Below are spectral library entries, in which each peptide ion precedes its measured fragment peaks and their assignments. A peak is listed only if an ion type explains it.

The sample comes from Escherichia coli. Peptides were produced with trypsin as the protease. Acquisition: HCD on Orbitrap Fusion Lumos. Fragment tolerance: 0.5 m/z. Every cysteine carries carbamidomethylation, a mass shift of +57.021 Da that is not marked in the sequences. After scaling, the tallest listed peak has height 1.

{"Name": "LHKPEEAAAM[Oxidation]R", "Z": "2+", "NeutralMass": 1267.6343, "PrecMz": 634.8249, "mz_values": [175.2, 223.2, 234.2, 251.1, 379.2, 510.0, 535.3, 664.3, 793.4, 890.4, 891.4, 1018.5, 1019.4], "intensity_values": [0.06, 0.23, 0.29, 1.00, 0.10, 0.21, 0.05, 0.03, 0.03, 0.66, 0.33, 0.13, 0.08], "annotation": ["y1", "a2", "b2-NH3", "b2", "b3", "y9(2+)", "y5", "y6", "y7", "y8", "y8+i", "y9", "y9+i"]}
Est. probability: 99%

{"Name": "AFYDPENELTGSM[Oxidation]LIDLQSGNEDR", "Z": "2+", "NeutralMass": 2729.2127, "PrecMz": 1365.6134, "mz_values": [120.1, 136.1, 175.1, 191.2, 219.0, 290.2, 402.2, 419.2, 497.2, 566.2, 590.2, 660.2, 677.3, 678.3, 788.3, 805.3, 918.3, 919.3, 966.3, 1033.5, 1034.4, 1146.5, 1259.6], "intensity_values": [0.43, 0.43, 0.73, 0.47, 0.34, 0.21, 0.18, 0.17, 0.18, 0.20, 0.33, 0.17, 0.73, 0.19, 0.17, 0.40, 0.89, 0.39, 0.20, 1.00, 0.41, 0.30, 0.30], "annotation": ["Imm-F", "Imm-Y", "y1", "a2", "b2", "y2", "y3-NH3", "y3", "b4", "a5", "y5", "y6-NH3", "y6", "y6+i", "y7-NH3", "y7", "y8", "y8+i", "b8", "y9", "y9+i", "y10", "y11"]}
Est. probability: 99%

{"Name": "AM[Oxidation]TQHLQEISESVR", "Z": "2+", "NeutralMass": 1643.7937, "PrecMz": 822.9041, "mz_values": [175.1, 219.1, 320.2, 361.2, 490.3, 577.2, 578.3, 585.3, 599.4, 654.5, 690.4, 691.4, 819.4, 820.5, 947.4, 948.4, 1060.5, 1061.6, 1197.5, 1198.5], "intensity_values": [0.62, 0.30, 0.14, 0.31, 0.20, 0.45, 0.20, 0.22, 0.44, 0.27, 0.39, 0.15, 0.36, 0.16, 1.00, 0.52, 0.99, 0.56, 0.58, 0.33], "annotation": ["y1", "b2", "b3", "y3", "y4", "y5", "y5+i", "b5", "y10(2+)", "y11-H2O(2+)", "y6", "y6+i", "y7", "y7+i", "y8", "y8+i", "y9", "y9+i", "y10", "y10+i"]}
Est. probability: 99%